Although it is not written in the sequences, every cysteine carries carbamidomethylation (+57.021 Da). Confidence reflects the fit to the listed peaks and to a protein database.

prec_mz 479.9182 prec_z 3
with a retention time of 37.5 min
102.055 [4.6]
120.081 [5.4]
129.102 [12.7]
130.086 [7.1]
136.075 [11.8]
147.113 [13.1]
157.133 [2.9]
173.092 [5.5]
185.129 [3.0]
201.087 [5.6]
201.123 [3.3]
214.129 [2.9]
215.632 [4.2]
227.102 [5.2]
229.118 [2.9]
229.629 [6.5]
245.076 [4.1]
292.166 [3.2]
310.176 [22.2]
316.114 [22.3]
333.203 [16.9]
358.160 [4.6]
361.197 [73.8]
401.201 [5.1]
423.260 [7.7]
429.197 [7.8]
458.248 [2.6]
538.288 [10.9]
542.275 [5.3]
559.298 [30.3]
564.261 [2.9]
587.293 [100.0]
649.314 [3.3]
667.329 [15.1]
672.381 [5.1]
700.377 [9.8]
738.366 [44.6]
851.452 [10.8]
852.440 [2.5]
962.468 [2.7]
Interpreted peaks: 587.293 (b5), 361.197 (b3), 738.366 (y6), 559.298 (a5), 316.114 (internal AED), 310.176 (y2), 333.203 (a3), 667.329 (y5), 147.113 (y1), 129.102 (y1-H2O), 136.075 (imm. Y), 538.288 (y4), 851.452 (y7), 700.377 (b6), 429.197 (internal IAED), 423.260 (y3), 130.086 (y1-NH3), 229.629 (b4++), 201.087 (internal AE), 173.092 (internal AE-CO), 120.081 (imm. F), 227.102 (internal PE), 672.381 (a6), 102.055 (imm. E), 358.160 (internal EDL), 245.076 (internal ED), 201.123 (internal DL-CO), 649.314 (y5-H2O), 292.166 (y2-H2O), 185.129 (internal IA), 157.133 (internal IA-CO), 229.118 (internal DL), 214.129 (b2), 458.248 (b4)
Candidate: RGFPEIAEDLYK - 0.99
PTMs: none
Error: +1.9 ppm
Protein match: Pyruvate:ferredoxin oxidoreductase (nifJ, E6MEU9)
Protein positions: 1146-1157
Species: Pseudoramibacter alactolyticus
Order taken from the database: R1-G2

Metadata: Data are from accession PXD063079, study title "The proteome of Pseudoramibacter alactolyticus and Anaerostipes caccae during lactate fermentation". The study's record names Anaerostipes caccae and Pseudoramibacter alactolyticus. Sample details: material: cells; time: mid-exponential phase. The proteins were cleaved with trypsin. Recorded with HCD fragmentation (instrument: Q Exactive).